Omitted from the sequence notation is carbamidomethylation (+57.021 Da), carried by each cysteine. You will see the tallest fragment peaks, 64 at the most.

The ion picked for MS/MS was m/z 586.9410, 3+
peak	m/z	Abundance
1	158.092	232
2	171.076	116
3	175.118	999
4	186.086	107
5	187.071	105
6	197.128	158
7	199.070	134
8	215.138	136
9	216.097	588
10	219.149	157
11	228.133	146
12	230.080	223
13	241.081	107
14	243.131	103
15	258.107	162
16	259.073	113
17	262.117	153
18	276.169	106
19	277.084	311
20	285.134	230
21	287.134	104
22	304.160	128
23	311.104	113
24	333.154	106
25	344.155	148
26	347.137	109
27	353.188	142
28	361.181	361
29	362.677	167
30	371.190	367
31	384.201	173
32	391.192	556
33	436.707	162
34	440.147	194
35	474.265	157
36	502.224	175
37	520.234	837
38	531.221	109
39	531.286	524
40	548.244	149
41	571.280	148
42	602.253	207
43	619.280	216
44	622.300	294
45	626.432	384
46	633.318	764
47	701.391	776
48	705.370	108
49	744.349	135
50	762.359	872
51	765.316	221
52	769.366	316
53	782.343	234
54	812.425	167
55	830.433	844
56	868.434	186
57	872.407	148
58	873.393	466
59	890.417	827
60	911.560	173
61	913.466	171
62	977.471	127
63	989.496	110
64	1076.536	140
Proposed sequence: TNFNAAYM(ox)ELGGLGER
Confidence in the match: secure, 99%
PTMs: oxidation on M8
Molecular formula: C75H115N21O26S
Theoretical neutral mass: 1757.8043 Da
Mass error: -1.8 ppm
Bonds covered: 11 of 15
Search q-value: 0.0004
Protein: Sodium/potassium-transporting ATPase subunit alpha (A4LAB2)
Protein positions: 541-556
Residues whose order the peaks leave open: T1-N2, F3-A5, L10-G11
Fragment matches:
175.118,y1
830.433,y8
701.391,y7
216.097,b2
531.286,y5
361.181,y3
782.343,b7
158.092,y1-NH3
765.316,b7-NH3
619.280,b6
602.253,b6-NH3
440.147,int. YM(ox)E
913.466,y9-CH4SO
812.425,y8-H2O
474.265,y4
548.244,b5
344.155,y3-NH3
571.280,y6-NH3
228.133,int. LGG
1076.536,y10-CH4SO
199.070,b2-NH3
304.160,y2
977.471,y9
531.221,b5-NH3
333.154,int. FNA
287.134,y2-NH3

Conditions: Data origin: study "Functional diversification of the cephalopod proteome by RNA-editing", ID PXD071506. The study covers Homo sapiens and Doryteuthis pealeii. Peptides were generated by digestion with trypsin. The peptide ions were fragmented by HCD; the mass spectrometer was Orbitrap Exploris 480.